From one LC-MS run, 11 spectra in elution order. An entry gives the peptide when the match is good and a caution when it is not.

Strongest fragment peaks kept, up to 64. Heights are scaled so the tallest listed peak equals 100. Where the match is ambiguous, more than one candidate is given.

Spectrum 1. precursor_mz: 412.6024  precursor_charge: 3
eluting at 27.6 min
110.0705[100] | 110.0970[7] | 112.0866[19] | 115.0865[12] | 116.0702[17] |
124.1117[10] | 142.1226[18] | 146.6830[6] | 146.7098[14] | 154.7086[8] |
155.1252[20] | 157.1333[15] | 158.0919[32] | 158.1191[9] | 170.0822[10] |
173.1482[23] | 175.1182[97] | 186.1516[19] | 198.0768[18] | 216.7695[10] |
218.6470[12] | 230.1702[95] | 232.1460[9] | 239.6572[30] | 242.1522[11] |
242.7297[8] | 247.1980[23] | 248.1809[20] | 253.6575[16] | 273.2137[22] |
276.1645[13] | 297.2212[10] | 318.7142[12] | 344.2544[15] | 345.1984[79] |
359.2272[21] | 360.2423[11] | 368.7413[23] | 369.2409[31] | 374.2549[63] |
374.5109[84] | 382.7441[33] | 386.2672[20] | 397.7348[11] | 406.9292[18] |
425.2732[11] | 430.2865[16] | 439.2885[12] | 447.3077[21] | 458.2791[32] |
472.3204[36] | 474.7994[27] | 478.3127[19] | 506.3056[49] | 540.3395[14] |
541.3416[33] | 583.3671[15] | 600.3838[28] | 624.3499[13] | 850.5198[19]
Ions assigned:
| m/z | ion |
|---|---|
| 110.0705 | imm. H |
| 175.1182 | y1 |
| 230.1702 | whole tag |
| 506.3056 | b2-NH3 |
| 472.3204 | y4 |
| 382.7441 | b4++ |
| 158.0919 | y1-NH3 |
| 600.3838 | y5 |
| 474.7994 | b6++ |
| 386.2672 | b1 |
| 112.0866 | imm. R-NH3 |
| 850.5198 | y7 |
| 406.9292 | precursor-NH3+++ |
| 253.6575 | b2-NH3++ |
| 583.3671 | y5-NH3 |
| 439.2885 | b5++ |
| 318.7142 | b3++ |
Shortlist:
1) [+229.1629]-RHLQLAIR - high
PTMs: a TMT 6/10/11-plex tag on the N-terminus
Explained intensity: 42%
Neutral mass: 1234.785 Da

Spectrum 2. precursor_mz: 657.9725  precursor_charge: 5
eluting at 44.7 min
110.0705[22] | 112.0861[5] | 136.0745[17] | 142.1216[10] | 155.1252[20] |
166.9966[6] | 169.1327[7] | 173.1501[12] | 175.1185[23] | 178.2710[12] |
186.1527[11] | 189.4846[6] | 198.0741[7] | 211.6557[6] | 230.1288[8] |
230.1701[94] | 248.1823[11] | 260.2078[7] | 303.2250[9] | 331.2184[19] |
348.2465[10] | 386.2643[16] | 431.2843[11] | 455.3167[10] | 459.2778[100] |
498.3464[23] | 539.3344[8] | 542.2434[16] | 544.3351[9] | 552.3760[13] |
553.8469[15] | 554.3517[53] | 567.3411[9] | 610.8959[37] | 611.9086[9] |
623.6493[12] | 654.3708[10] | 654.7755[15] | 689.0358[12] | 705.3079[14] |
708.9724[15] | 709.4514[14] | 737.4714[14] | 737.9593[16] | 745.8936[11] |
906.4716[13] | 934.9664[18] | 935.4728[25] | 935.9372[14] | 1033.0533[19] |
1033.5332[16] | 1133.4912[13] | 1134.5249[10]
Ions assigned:
| m/z | ion |
|---|---|
| 459.2778 | b2 |
| 230.1701 | whole tag |
| 554.3517 | b6++ |
| 610.8959 | b7++ |
| 935.4728 | y14++ 13C |
| 175.1185 | y1 |
| 110.0705 | imm. H |
| 331.2184 | b1 |
| 934.9664 | y14++ |
| 136.0745 | imm. Y |
| 542.2434 | y4 |
| 705.3079 | y5 |
| 737.4714 | b10++ |
| 552.3760 | int. PPK[+229.1629] |
| 906.4716 | y13++ |
| 1133.4912 | y9 |
| 623.6493 | y14+++ |
| 745.8936 | y10++ |
| 431.2843 | a2 |
| 654.3708 | precursor-NH3^5 |
| 455.3167 | int. PK[+229.1629] |
| 303.2250 | a1 |
| 112.0861 | imm. R-NH3 |
Shortlist:
1) [+229.1629]-TQPPPK[+229.1629]LPVGPSHK[+229.1629]LSNNYYCTR via the M+1 peak - fairly high
Neutral mass: 3284.826 Da (M+1 peak)

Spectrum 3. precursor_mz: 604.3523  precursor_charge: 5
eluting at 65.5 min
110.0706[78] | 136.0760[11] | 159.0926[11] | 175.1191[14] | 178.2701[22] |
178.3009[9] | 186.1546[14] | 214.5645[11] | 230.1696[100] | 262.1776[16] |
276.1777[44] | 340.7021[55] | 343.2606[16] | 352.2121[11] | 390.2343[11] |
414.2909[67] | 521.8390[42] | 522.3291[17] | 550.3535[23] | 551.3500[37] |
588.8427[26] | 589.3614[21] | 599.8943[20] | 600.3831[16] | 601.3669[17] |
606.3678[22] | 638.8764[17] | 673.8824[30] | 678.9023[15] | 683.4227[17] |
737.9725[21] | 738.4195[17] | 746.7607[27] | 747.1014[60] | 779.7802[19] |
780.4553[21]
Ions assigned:
| m/z | ion |
|---|---|
| 230.1696 | whole tag |
| 110.0706 | imm. H |
| 414.2909 | b2 |
| 747.1014 | y15+++ 13C |
| 340.7021 | b4++ |
| 276.1777 | b3++ |
| 551.3500 | b3 |
| 746.7607 | y15+++ |
| 588.8427 | y8++ |
| 779.7802 | y16+++ |
| 601.3669 | int. GWK[+229.1629] |
| 175.1191 | y1 |
| 159.0926 | imm. W |
| 390.2343 | b5++ |
| 136.0760 | imm. Y |
Shortlist:
1) [+229.1629]-LAHEVGWK[+229.1629]YQAVTATLEEK[+229.1629]R via the M+1 peak - fairly high
PTMs: a TMT 6/10/11-plex tag on the N-terminus, a TMT 6/10/11-plex tag on K8 and a TMT 6/10/11-plex tag on K19
Explained intensity: 59%
Neutral mass: 3016.725 Da (M+1 peak)

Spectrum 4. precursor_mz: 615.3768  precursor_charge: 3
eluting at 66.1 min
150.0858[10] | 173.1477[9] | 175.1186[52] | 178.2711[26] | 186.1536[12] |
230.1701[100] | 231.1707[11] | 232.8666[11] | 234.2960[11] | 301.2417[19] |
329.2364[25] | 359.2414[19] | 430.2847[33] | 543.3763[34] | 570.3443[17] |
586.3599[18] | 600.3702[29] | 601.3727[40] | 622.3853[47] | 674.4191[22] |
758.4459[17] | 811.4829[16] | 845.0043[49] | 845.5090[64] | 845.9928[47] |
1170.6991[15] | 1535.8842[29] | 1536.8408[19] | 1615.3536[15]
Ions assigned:
| m/z | ion |
|---|---|
| 230.1701 | whole tag |
| 175.1186 | y1 |
| 622.3853 | b7++ |
| 601.3727 | y5 |
| 543.3763 | b3 |
| 430.2847 | b2 |
| 329.2364 | b1 |
| 674.4191 | b4 |
| 301.2417 | a1 |
| 359.2414 | y3 |
| 586.3599 | int. MPK[+229.1629] |
| 570.3443 | int. PK[+229.1629]D |
| 758.4459 | y11++ |
| 1170.6991 | y8 |
| 231.1707 | whole tag 13C |
Shortlist:
1) [+229.1629]-VTIMPK[+229.1629]DIQ[+0.9840]LAR - high
PTMs: a TMT 6/10/11-plex tag on the N-terminus, a TMT 6/10/11-plex tag on K6 and deamidation on Q9
Explained intensity: 57%
Neutral mass: 1843.109 Da

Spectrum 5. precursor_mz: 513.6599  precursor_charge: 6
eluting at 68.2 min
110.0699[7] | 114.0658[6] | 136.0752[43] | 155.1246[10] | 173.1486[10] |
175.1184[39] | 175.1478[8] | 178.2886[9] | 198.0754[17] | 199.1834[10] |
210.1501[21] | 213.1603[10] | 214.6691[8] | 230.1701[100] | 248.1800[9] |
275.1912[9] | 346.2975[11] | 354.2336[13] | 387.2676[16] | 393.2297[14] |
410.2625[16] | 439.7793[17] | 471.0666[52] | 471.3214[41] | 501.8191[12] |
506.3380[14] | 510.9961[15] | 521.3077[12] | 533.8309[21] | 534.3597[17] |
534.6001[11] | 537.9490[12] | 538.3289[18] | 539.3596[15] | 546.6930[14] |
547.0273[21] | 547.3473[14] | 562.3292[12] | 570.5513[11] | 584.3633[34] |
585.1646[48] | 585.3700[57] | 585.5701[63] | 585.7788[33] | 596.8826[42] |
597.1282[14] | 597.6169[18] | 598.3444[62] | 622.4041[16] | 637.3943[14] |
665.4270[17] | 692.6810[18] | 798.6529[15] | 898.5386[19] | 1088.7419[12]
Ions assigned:
| m/z | ion |
|---|---|
| 230.1701 | whole tag |
| 598.3444 | b6++ |
| 136.0752 | imm. Y |
| 175.1184 | y1 |
| 898.5386 | y7-NH3 |
| 439.7793 | b3++ |
| 387.2676 | y3 |
| 393.2297 | b1 |
Shortlist:
1) [+229.1629]-YQK[+229.1629]STELLIRK[+229.1629]LPFQRLVR via the M+1 peak - medium
Neutral mass: 3075.916 Da (M+1 peak)

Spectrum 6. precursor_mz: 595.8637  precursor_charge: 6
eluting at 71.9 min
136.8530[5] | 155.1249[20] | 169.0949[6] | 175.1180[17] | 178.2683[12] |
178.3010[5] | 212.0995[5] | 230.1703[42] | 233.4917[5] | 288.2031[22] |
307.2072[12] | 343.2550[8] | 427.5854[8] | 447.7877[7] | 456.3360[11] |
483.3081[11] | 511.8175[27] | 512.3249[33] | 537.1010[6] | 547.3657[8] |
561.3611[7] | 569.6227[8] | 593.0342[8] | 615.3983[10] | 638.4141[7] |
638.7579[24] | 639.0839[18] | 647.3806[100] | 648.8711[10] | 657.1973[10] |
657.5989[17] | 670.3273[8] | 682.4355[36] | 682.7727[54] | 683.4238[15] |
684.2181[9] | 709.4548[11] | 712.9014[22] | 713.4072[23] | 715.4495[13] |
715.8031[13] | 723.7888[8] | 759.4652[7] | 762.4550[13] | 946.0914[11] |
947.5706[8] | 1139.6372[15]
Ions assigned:
| m/z | ion |
|---|---|
| 647.3806 | b11++ |
| 682.7727 | y12+++ 13C |
| 230.1703 | whole tag |
| 682.4355 | y12+++ |
| 511.8175 | b8++ |
| 638.7579 | y11+++ |
| 713.4072 | b12++ 13C |
| 712.9014 | b12++ |
| 288.2031 | y2 |
| 175.1180 | y1 |
| 715.4495 | y13+++ |
| 307.2072 | b3++ |
| 483.3081 | b7++ |
| 709.4548 | b4-NH3 |
| 343.2550 | b1 |
| 447.7877 | b6++ |
| 561.3611 | b9++ |
Shortlist:
1) [+229.1629]-LNRLPAAGVGDMVMATVK[+229.1629]K[+229.1629]GK[+229.1629]PELR via the M+2 peak - high
PTMs: a TMT 6/10/11-plex tag on the N-terminus, a TMT 6/10/11-plex tag on K18, a TMT 6/10/11-plex tag on K19 and a TMT 6/10/11-plex tag on K21
Explained intensity: 58%
Neutral mass: 3569.139 Da (M+2 peak)

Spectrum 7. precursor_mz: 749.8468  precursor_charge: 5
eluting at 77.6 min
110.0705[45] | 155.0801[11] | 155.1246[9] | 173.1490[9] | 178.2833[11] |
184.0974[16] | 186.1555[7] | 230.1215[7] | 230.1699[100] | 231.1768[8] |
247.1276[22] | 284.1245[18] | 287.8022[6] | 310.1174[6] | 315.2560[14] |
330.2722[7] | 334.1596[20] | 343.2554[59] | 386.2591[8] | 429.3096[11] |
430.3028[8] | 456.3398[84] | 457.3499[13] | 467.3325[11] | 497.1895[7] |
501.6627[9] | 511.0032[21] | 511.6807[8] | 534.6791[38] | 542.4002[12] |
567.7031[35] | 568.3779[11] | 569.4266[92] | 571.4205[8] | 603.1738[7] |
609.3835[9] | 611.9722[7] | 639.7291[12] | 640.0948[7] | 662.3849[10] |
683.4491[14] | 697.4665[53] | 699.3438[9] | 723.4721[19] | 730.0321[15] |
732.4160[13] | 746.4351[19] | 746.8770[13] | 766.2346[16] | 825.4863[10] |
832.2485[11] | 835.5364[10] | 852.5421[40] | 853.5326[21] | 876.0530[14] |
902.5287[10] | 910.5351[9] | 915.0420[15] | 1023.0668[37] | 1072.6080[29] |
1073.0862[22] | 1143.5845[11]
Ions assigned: no assignments
Shortlist: unassigned
Neutral mass: 3744.198 Da

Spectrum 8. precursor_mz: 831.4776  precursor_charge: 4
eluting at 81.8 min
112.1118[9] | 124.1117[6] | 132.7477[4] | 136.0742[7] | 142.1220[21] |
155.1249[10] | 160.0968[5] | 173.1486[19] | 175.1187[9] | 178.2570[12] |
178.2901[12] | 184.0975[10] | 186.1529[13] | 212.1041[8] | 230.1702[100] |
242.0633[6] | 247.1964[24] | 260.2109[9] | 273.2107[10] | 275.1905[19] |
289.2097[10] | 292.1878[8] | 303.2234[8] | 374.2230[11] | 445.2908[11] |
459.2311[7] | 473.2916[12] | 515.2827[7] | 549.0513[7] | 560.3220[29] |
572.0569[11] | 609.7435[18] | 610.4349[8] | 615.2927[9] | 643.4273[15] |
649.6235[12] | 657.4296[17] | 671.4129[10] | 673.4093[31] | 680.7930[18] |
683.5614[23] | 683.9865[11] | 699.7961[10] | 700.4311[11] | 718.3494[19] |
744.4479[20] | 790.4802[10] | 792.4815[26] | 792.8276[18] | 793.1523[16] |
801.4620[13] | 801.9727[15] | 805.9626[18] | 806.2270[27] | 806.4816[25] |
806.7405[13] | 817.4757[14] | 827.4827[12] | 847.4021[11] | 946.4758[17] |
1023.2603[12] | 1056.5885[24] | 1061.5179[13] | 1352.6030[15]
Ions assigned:
| m/z | ion |
|---|---|
| 230.1702 | whole tag |
| 673.4093 | b5 |
| 560.3220 | b4 |
| 792.4815 | b18+++ |
| 744.4479 | b6 |
| 718.3494 | y5 |
| 609.7435 | b12+++ |
| 946.4758 | y7 |
| 1352.6030 | y11 |
| 643.4273 | b9++ |
| 473.2916 | b3 |
| 847.4021 | y6 |
| 374.2230 | b2 |
| 445.2908 | a3 |
| 699.7961 | b16+++ |
| 289.2097 | a1 |
| 175.1187 | y1 |
| 136.0742 | imm. Y |
Shortlist:
1) [+229.1629]-SGVSLAALK[+229.1629]K[+229.1629]ALAAAGYDVEK[+100.0160]NNSR via the M+2 peak - fairly high
PTMs: a TMT 6/10/11-plex tag on the N-terminus, a TMT 6/10/11-plex tag on K9, a TMT 6/10/11-plex tag on K10 and succinylation on K21
Explained intensity: 38%
Neutral mass: 3321.881 Da (M+2 peak)

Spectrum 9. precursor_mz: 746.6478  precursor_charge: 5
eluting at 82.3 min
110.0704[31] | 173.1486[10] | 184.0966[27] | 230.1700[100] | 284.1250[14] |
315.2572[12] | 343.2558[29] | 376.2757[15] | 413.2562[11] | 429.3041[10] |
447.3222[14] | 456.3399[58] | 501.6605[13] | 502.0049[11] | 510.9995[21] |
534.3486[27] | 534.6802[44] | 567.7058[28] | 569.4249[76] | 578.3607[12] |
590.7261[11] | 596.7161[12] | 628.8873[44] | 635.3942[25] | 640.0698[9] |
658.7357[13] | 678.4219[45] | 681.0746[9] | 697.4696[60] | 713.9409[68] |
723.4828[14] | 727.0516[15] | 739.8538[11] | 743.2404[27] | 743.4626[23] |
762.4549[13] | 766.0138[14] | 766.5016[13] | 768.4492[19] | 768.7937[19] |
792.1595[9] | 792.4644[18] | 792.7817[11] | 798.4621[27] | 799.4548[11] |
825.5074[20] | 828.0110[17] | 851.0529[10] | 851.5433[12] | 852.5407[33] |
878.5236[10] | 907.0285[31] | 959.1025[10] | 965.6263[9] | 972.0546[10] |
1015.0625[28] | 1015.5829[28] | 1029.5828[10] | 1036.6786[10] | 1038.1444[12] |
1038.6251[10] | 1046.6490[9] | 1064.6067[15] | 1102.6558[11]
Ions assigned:
| m/z | ion |
|---|---|
| 230.1700 | whole tag |
| 569.4249 | b3 |
| 713.9409 | y9++ |
| 697.4696 | b9++ |
| 456.3399 | b2 |
| 678.4219 | y8++ |
| 534.6802 | b11+++ |
| 628.8873 | y7++ |
| 852.5407 | b6 |
| 110.0704 | imm. H |
| 907.0285 | y12++ |
| 343.2558 | b1 |
| 567.7058 | b12+++ |
| 1015.0625 | y14++ |
| 798.4621 | y5 |
| 743.2404 | precursor-NH3^5 |
| 534.3486 | y3 |
| 635.3942 | y4 |
| 510.9995 | b10+++ |
| 825.5074 | int. PGELAK[+229.1629] |
| 768.4492 | b17+++ |
| 1064.6067 | y15++ |
| 376.2757 | y1 |
| 284.1250 | int. PGE |
| 658.7357 | b15+++ |
| 578.3607 | y6++ |
| 596.7161 | b13+++ |
| 315.2572 | a1 |
| 1036.6786 | b8 |
| 878.5236 | y11++ |
| 851.0529 | b12++ |
| 429.3041 | y2-H2O |
| 965.6263 | b7 |
Shortlist:
1) [+229.1629]-LLLPGELAK[+229.1629]HAVSEGTK[+100.0160]AVTK[+229.1629]YTSAK[+229.1629] - fairly high
PTMs: a TMT 6/10/11-plex tag on the N-terminus, a TMT 6/10/11-plex tag on K9, succinylation on K17, a TMT 6/10/11-plex tag on K21 and a TMT 6/10/11-plex tag on K26
Explained intensity: 70%
Neutral mass: 3728.203 Da

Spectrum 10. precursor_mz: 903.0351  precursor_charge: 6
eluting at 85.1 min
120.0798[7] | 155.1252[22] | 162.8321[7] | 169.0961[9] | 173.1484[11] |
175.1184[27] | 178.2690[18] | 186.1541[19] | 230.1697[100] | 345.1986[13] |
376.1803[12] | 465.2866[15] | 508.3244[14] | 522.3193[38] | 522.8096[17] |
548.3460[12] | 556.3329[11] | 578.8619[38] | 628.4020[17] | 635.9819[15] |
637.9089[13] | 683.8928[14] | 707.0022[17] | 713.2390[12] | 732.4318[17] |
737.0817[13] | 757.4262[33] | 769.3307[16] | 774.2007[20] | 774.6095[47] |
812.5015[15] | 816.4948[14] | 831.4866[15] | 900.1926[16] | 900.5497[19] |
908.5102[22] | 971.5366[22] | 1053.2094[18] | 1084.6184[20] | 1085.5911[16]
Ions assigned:
| m/z | ion |
|---|---|
| 230.1697 | whole tag |
| 522.3193 | b5++ |
| 578.8619 | b6++ |
| 757.4262 | y7 |
| 175.1184 | y1 |
| 971.5366 | y9 |
| 1084.6184 | y10 |
| 628.4020 | b7++ |
| 732.4318 | int. PNYK[+229.1629] |
| 465.2866 | b4++ |
| 345.1986 | b1 |
| 120.0798 | imm. F |
Shortlist:
1) [+229.1629]-DK[+229.1629]LNNLVLFDK[+229.1629]ATYDK[+229.1629]LCK[+229.1629]EVPNYK[+229.1629]LITPAVVSER via the M+1 peak - fairly high
Neutral mass: 5412.167 Da (M+1 peak)

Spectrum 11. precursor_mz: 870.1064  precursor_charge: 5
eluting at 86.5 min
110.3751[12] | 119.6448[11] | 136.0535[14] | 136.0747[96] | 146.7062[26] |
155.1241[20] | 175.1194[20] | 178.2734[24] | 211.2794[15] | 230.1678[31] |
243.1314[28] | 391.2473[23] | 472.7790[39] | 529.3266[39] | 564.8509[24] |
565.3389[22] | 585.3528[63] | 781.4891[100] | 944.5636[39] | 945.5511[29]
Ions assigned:
| m/z | ion |
|---|---|
| 781.4891 | b7 |
| 136.0747 | imm. Y |
| 585.3528 | b5 |
| 175.1194 | y1 |
Shortlist:
1) [+229.1629]-VGAGAPVYLAAVLEYLTAEILELAGNAARDNK[+229.1629]K[+229.1629]TR via the M+1 peak - low
Neutral mass: 4345.496 Da (M+1 peak)

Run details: The study's record names Homo sapiens and Rattus norvegicus. enzyme=Arg-C. These are HCD spectra acquired on Orbitrap Fusion Lumos.